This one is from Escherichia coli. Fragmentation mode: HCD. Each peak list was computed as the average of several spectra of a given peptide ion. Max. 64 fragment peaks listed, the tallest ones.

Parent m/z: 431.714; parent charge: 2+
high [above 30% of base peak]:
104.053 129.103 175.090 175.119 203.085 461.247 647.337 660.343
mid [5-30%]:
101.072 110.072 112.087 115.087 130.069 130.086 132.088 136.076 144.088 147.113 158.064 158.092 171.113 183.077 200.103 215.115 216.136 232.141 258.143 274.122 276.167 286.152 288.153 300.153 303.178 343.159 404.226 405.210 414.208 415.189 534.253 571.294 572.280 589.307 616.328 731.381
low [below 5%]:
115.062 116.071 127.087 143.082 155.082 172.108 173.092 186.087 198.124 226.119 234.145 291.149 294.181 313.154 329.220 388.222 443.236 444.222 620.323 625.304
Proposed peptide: MAAQGTAGR (firm)
Modified residues: none; Formula: C33H59N13O12S; Matched intensity: 53%; Bonds covered: 8 of 8; Source protein: tRNA N6-adenosine threonylcarbamoyltransferase (tsaD, P05852); Protein positions: 186-194; Protein's organism: Escherichia coli; Stretches of unproven order: none
Peak annotations: 101.072 [imm. Q], 104.053 [imm. M], 112.087 [imm. R-NH3], 115.087 [internal AA-CO], 143.082 [internal AA], 155.082 [internal TA-H2O], 158.092 [y1-NH3], 172.108 [internal AQ-CO], 173.092 [internal TA], 175.090 [a2], 175.119 [y1], 186.087 [internal QG], 200.103 [internal AQ], 203.085 [b2], 215.115 [y2-NH3], 232.141 [y2], 274.122 [b3], 286.152 [y3-NH3], 303.178 [y3], 404.226 [y4], 443.236 [y5-H2O], 444.222 [y5-NH3], 461.247 [y5], 571.294 [y6-H2O], 572.280 [y6-NH3], 589.307 [y6], 660.343 [y7], 731.381 [y8]